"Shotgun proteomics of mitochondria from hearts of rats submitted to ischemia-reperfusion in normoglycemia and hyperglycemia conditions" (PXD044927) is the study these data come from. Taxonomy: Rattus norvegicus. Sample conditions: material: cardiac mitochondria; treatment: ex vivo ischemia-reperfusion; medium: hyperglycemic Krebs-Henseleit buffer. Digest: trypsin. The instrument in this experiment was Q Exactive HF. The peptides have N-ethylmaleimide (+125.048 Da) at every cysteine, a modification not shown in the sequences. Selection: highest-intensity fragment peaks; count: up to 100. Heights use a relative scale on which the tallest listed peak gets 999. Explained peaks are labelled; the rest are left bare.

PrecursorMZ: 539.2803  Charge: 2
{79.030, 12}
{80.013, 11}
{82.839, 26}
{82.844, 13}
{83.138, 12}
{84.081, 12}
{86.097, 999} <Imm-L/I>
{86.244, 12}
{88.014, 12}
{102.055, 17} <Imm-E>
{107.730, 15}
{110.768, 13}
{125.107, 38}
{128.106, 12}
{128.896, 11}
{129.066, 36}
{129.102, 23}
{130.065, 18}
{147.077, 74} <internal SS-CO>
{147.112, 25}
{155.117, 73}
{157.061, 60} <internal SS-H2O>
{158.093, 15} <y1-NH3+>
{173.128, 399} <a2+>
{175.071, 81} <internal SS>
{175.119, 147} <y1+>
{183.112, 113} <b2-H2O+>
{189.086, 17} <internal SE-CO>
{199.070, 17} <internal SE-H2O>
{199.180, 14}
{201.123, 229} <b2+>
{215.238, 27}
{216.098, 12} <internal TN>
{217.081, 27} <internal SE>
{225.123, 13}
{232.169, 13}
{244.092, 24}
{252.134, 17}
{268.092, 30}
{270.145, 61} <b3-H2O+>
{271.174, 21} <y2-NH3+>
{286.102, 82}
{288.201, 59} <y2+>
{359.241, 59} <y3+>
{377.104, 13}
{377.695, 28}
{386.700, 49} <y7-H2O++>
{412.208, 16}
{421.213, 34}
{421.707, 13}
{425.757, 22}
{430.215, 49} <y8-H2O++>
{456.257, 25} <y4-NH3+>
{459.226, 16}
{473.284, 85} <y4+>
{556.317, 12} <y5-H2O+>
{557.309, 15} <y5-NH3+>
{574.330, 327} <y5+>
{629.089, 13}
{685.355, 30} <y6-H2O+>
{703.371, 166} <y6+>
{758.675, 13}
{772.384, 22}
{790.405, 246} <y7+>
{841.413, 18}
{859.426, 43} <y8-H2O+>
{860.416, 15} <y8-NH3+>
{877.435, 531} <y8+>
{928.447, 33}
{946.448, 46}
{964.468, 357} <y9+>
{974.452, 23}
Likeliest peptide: LSSSETNALR (prob. 99%)
Theoretical neutral mass: 1076.5462 Da
Backbone bonds with an ion: 9 of 9
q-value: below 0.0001